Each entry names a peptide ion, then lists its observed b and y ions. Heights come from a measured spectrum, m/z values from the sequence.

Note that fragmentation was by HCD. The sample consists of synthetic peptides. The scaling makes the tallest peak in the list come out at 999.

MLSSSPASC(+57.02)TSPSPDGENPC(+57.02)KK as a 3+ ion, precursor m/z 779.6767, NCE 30
147.113 42 y1
245.132 722 b2
266.649 7 y4 2+
275.208 65 y2
332.164 227 b3
416.703 49 y7 2+
419.196 15 b4
435.238 27 y3
506.228 49 b5
522.743 278 y9 2+
532.291 336 y4
566.259 32 y10 2+
614.785 185 y11 2+
646.334 137 y5
658.301 78 y12 2+
708.825 46 y13 2+
775.377 20 y6
788.840 82 y14 2+
832.398 410 y7
867.875 93 y16 2+
916.401 999 y17 2+
921.380 11 b9
947.425 52 y8
959.917 235 y18 2+
1003.433 147 y19 2+
1044.478 301 y9
1046.949 707 y20 2+
1103.491 111 y21 2+
1131.510 69 y10
1228.563 466 y11
1315.595 165 y12
1416.642 93 y13
1576.673 44 y14
1663.705 31 y15
1734.742 11 y16

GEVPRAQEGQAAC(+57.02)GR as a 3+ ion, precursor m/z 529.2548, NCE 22
187.071 171 b2
232.108 8 y4 2+
232.140 11 y2
267.626 19 y5 2+
286.140 102 b3
331.656 16 y6 2+
360.166 17 y7 2+
369.698 14 b7 2+
392.171 42 y3
424.688 7 y8 2+
434.220 49 b8 2+
462.730 20 b9 2+
463.208 111 y4
488.717 2 y9 2+
524.235 6 y10 2+
526.760 83 b10 2+
534.245 160 y5
562.278 73 b11 2+
597.797 16 b12 2+
602.286 16 y11 2+
610.331 3 b6
650.812 999 y12 2+
662.304 38 y6
700.347 226 y13 2+
719.325 34 y7
738.389 18 b7
848.368 13 y8
867.432 22 b8
924.453 26 b9
1052.512 15 b10

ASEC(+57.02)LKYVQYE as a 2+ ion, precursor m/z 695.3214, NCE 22
148.060 162 y1
159.076 27 b2
288.119 23 b3
311.124 999 y2
439.182 200 y3
448.150 54 b4
476.234 34 b8 2+
538.251 36 y4
540.263 263 b9 2+
551.766 8 y8 2+
561.234 130 b5
616.287 63 y9 2+
621.795 244 b10 2+
659.803 8 y10 2+
689.329 62 b6
701.314 56 y5
829.409 138 y6
852.392 106 b7
942.493 83 y7
951.460 410 b8
1079.519 874 b9
1102.524 99 y8
1231.566 26 y9
1242.582 65 b10

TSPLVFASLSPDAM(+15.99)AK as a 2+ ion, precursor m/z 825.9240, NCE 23
147.113 69 y1
189.087 30 b2
218.150 35 y2
286.140 44 b3
365.185 44 y3
399.224 255 b4
436.222 36 y4
498.292 436 b5
645.361 166 b6
648.302 477 y6
716.398 185 b7
731.884 999 y14 2+
735.334 647 y7
775.400 55 y15 2+
803.430 93 b8
848.418 227 y8
916.514 69 b9
935.450 487 y9
1003.546 106 b10
1006.487 448 y10
1153.556 692 y11
1252.624 124 y12

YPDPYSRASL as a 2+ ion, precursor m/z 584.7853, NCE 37
132.102 15 y1
219.134 11 y2
261.123 47 b2
376.150 50 b3
397.214 157 y7 2+
446.272 19 y4
454.727 9 y8 2+
503.254 11 y9 2+
533.304 113 y5
696.367 173 y6
793.420 999 y7
908.447 157 y8
1005.500 49 y9

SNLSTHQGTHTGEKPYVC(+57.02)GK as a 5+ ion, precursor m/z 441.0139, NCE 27
147.113 329 y1
202.082 847 b2
204.134 101 y2
362.178 667 y6 2+
364.165 223 y3
380.190 138 y10 3+
413.196 102 b8 2+
425.877 102 y11 3+
463.233 321 y4
463.720 158 b9 2+
478.566 129 y13 3+
503.246 130 b5
519.258 247 y9 2+
521.252 678 y14 3+
566.939 679 y15 3+
569.782 617 y10 2+
600.621 339 y16 3+
626.297 200 y5
629.632 999 y17 3+
638.311 593 y11 2+
717.346 143 y13 2+
723.349 550 y6
781.375 155 y14 2+

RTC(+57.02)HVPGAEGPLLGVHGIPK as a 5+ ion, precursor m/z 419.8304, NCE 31
147.113 141 y1
244.166 497 y2
276.169 113 y5 2+
278.126 209 b4 2+
325.703 40 y6 2+
327.661 282 b5 2+
344.218 115 y10 3+
354.214 155 y7 2+
357.250 12 y3
376.187 41 b6 2+
404.698 495 b7 2+
410.756 257 y8 2+
414.271 113 y4
418.187 47 b3
440.216 389 b8 2+
467.298 79 y9 2+
504.738 98 b9 2+
515.824 35 y10 2+
533.248 248 b10 2+
544.335 8 y11 2+
551.330 155 y5
555.246 537 b4
580.298 7 b17 3+
650.398 30 y6
654.314 999 b5
707.420 257 y7
808.388 31 b7
820.504 105 y8
879.425 11 b8
933.588 25 y9
1065.489 11 b10

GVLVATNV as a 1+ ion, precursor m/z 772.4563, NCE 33
157.097 133 b2
232.129 157 y2
270.181 999 b3
333.177 79 y3
369.250 181 b4
404.214 33 y4
440.287 53 b5
503.282 12 y5
541.334 27 b6
616.366 5 y6
655.377 5 b7

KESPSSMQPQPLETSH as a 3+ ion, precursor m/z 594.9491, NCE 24
156.077 470 y1
243.109 66 y2
342.172 187 y6 2+
344.156 91 y3
345.177 81 b3
374.171 35 b7 2+
438.200 30 b8 2+
454.727 303 y8 2+
473.199 85 y4
486.726 35 b9 2+
529.262 47 b5
586.283 41 y5
599.282 91 b11 2+
616.294 245 b6
683.336 999 y6
747.334 168 b7
875.393 335 b8
908.447 329 y8
1036.506 88 y9

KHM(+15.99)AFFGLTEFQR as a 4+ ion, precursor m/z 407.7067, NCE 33
175.119 471 y1
225.627 94 y3 2+
266.161 39 b2
303.178 434 y2
316.155 51 b5 2+
340.672 14 y5 2+
389.689 49 b6 2+
413.197 21 b3
418.200 183 b7 2+
450.246 999 y3
474.742 41 b8 2+
484.234 47 b4
525.266 13 b9 2+
579.289 431 y4
631.302 64 b5
663.321 19 b11 2+
680.336 134 y5
750.359 13 y12 2+
778.370 26 b6
835.392 168 b7
948.476 17 b8

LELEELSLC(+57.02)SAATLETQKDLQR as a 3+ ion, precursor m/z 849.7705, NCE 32
175.119 187 y1
243.134 999 b2
356.218 105 b3
416.262 163 y3
531.289 124 y4
651.854 76 y11 2+
687.373 85 y12 2+
730.889 105 y13 2+
810.904 199 y14 2+
867.446 124 y15 2+
888.490 214 y7
910.962 251 y16 2+
1017.532 256 y8
1096.547 168 y19 2+
1130.616 220 y9
1231.664 312 y10
1302.701 286 y11
1460.770 119 y13
1620.801 180 y14